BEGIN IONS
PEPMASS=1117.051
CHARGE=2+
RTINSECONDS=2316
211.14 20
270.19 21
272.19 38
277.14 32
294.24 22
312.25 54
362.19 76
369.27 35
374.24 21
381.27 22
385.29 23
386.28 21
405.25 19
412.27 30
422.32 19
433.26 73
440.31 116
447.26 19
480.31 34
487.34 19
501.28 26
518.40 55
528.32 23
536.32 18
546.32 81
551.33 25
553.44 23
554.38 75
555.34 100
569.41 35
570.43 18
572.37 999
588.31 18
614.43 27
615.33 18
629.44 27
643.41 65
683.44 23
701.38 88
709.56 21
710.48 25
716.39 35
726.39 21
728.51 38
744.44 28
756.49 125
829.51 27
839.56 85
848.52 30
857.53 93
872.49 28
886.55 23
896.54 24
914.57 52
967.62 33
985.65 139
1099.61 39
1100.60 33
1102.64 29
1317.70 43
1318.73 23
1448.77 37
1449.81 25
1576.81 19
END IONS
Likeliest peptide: GLSEAAQQMSQGDFDVAIIPR
Estimated confidence: probable
Calculated mass: 2232.0845 Da | Bond coverage: 7 of 20
Peaks accounted for: 985.65 = b10-H2O, 440.31 = b5-H2O, 1317.70 = y12, 272.19 = y2, 1448.77 = y13, 369.27 = b4-H2O, 569.41 = y5, 480.31 = y4-H2O, 1102.64 = y10, 629.44 = a7, 501.28 = a6, 551.33 = y5-H2O, 1449.81 = y13 M+1, 385.29 = y3, 1318.73 = y12 M+1, 1576.81 = y14

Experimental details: Sample conditions: organism: enrichment culture (Acetobacterium wieringae and Comamonas sp.); material: cells; medium: H2/bicarbonate minimal medium; treatment: isoprene; time: 10 days. Digestion of the proteins employed trypsin. The fragmentation method was HCD, and the measurements were made on Orbitrap Fusion Lumos. Fragment tolerance: 0.5 m/z.